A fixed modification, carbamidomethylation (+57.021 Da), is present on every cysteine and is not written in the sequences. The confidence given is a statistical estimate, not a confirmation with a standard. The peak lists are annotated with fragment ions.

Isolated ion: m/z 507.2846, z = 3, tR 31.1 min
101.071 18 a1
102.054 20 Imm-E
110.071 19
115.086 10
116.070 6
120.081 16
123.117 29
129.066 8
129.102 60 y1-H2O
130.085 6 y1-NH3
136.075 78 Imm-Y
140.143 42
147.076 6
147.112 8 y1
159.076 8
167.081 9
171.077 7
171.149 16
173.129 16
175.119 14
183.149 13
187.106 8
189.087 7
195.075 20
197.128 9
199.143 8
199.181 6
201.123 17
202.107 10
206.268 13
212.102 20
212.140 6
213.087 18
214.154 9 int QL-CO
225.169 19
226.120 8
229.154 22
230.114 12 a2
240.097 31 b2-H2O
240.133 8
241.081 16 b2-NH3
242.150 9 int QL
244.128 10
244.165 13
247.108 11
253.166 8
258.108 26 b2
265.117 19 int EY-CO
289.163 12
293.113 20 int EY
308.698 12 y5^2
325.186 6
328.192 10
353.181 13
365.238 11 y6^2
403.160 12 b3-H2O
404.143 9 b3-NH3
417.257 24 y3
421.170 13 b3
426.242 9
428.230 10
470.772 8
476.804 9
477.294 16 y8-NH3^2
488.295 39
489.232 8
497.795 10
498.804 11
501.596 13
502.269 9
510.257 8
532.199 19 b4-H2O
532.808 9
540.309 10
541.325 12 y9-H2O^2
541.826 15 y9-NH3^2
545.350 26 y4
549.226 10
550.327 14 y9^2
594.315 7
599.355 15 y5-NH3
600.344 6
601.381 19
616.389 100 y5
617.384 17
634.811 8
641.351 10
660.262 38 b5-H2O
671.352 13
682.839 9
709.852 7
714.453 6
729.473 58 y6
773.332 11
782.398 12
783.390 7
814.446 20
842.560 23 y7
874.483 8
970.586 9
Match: QEYEQLIAKNRK
ID confidence: high
PTMs: none
Monoisotopic mass: 1518.8154 Da
Backbone bonds with an ion: 8 of 11
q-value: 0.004
Precursor neutral mass: 1518.832 Da
Order taken from the database: Q1-E2, E4-Q5, N10-R11

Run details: Sample from Homo sapiens. The study models the human MLL1-WRAD methyltransferase complex (MLL1, WDR5, RbBp5, Ash2L, DPY-30) bound to nucleosomes carrying monoubiquitinated histone H2B, combining cryo-electron microscopy with crosslinking mass spectrometry. The crosslinking runs give distance restraints for parts of Ash2L and the DPY30 dimer that were not resolved in earlier structures. Sample conditions: material: reconstituted MLL1-WRAD complex bound to H2B-ubiquitinated nucleosome; treatment: BS3 crosslinking. Digest: trypsin. What were the spectra measured on? LTQ Orbitrap Elite.